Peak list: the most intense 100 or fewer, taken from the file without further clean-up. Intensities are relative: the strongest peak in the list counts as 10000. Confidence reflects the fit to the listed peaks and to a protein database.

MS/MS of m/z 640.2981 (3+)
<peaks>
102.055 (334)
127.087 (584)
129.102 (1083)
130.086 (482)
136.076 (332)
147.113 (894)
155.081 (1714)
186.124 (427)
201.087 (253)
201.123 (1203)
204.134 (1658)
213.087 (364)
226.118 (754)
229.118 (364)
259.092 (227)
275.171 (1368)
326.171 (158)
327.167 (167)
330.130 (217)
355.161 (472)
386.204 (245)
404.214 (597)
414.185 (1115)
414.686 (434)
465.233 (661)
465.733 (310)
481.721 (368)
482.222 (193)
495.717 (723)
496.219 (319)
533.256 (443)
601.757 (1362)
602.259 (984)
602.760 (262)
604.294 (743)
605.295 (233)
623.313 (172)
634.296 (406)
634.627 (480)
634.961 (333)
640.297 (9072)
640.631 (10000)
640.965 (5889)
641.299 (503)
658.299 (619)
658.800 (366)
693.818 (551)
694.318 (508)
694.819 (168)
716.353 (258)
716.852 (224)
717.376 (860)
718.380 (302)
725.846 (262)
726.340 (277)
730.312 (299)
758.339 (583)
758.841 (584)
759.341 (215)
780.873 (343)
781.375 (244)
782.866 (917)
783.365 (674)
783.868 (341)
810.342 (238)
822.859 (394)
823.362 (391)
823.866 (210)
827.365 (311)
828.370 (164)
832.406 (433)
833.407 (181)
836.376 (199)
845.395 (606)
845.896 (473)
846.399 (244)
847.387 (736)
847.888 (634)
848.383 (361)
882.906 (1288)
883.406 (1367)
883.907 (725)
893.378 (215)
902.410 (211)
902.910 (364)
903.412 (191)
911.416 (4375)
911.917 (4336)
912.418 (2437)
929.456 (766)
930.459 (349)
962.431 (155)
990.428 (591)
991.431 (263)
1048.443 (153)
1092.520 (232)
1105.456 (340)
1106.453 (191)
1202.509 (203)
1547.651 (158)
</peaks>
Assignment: PGAENSRDYPDLAEEAGK (prob. 0.99)
Mods: none | Theoretical neutral mass: 1917.8704 Da | Taxon: Homo sapiens | Observed mass: 1917.872 Da
Marked peaks: 640.631 precursor+++ 13C, 640.297 precursor+++, 640.965 precursor+++ 13C2, 911.416 y17++, 911.917 y17++ 13C, 912.418 y17++ 13C2, 155.081 b2, 204.134 y2, 275.171 y3, 883.406 y16++ 13C, 601.757 b11++, 882.906 y16++, 201.123 int(DL-CO), 414.185 b8++, 129.102 y1-H2O, 602.259 b11++ 13C, 782.866 y14++, 147.113 y1, 717.376 y7, 929.456 y9, 226.118 b3, 604.294 y6, 847.387 y15++, 883.907 y16++ 13C2, 495.717 b9++, 783.365 y14++ 13C, 465.233 y9++, 847.888 y15++ 13C, 658.299 b12++, 404.214 y4, 990.428 b9, 127.087 a2, 758.841 b14++ 13C, 758.339 b14++, 693.818 b13++, 694.318 b13++ 13C, 641.299 precursor+++ 13C3, 130.086 y1-NH3, 634.627 precursor-H2O+++ 13C, 355.161 b4, 533.256 y5, 414.686 b8++ 13C, 832.406 y8, 186.124 y2-H2O, 634.296 precursor-H2O+++, 822.859 b15++, 823.362 b15++ 13C, 658.800 b12++ 13C, 213.087 int(PD), 229.118 int(DL), 902.910 y17-NH3++, 848.383 y15++ 13C2, 930.459 y9 13C, 783.868 y14++ 13C2, 102.055 immonium E, 634.961 precursor-H2O+++ 13C2, 136.076 immonium Y, 496.219 b9++ 13C, 827.365 b8, 465.733 y9++ 13C, 718.380 y7 13C, 991.431 b9 13C, 725.846 y13++, 602.760 b11++ 13C2, 201.087 int(AE), 386.204 y4-H2O, 810.342 b8-NH3, 605.295 y6 13C, 1092.520 y10, 259.092 int(EE), 330.130 int(AEE), 759.341 b14++ 13C2, 902.410 y17-H2O++, 823.866 b15++ 13C2, 1202.509 b11, 903.412 y17-NH3++ 13C, 833.407 y8 13C, 694.819 b13++ 13C2, 327.167 a4, 828.370 b8 13C, 326.171 int(PDL), 962.431 a9

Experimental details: The analysed material came from Homo sapiens. Experimental condition: method: Q Exactive, LC-MS/MS. Digestion enzyme: trypsin. Precursors were fragmented using HCD.